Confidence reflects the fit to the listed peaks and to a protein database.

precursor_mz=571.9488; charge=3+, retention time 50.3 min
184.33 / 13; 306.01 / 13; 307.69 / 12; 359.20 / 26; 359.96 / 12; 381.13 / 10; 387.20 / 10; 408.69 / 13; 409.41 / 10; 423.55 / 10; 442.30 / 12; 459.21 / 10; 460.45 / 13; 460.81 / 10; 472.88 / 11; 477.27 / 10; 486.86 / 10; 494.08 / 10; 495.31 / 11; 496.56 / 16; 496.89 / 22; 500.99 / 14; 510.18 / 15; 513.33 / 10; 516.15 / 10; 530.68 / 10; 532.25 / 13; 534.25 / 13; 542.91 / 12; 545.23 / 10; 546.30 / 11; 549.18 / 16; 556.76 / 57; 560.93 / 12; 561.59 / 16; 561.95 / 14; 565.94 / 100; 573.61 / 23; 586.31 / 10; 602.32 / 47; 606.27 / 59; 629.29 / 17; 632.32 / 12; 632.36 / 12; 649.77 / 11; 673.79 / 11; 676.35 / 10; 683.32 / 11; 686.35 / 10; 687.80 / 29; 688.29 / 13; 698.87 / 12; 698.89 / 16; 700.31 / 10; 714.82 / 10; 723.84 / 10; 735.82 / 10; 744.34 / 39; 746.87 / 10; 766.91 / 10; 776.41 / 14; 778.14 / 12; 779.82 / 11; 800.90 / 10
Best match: LLENMPMPWE[+57.0215]QIR - less likely, 20% or [+57.0215]-LLENMPMPWEQIR - less likely, 10%
The site of the modification is ambiguous.
Precursor neutral mass: 1712.825 Da
Fragment ions (top candidate):
precursor-H2O³⁺ 565.94
y4 602.32
y11-NH3²⁺ 735.82
y11²⁺ 744.34
y12²⁺ 800.90

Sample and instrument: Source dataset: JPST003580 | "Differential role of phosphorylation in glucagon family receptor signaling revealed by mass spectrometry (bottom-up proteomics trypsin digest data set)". In terms of species, the sample is from Homo sapiens. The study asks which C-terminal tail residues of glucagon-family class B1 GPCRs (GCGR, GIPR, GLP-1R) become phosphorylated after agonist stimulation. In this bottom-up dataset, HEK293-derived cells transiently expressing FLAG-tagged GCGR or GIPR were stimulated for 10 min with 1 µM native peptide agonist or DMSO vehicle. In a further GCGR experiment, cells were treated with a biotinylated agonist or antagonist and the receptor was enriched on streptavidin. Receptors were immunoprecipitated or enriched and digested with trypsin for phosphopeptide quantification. The sample: strain: FreeStyle 293-F; material: cells; treatment: GIP (1-42); dose: 1 µM; time: 10 min. The peptides come from proteins digested with trypsin.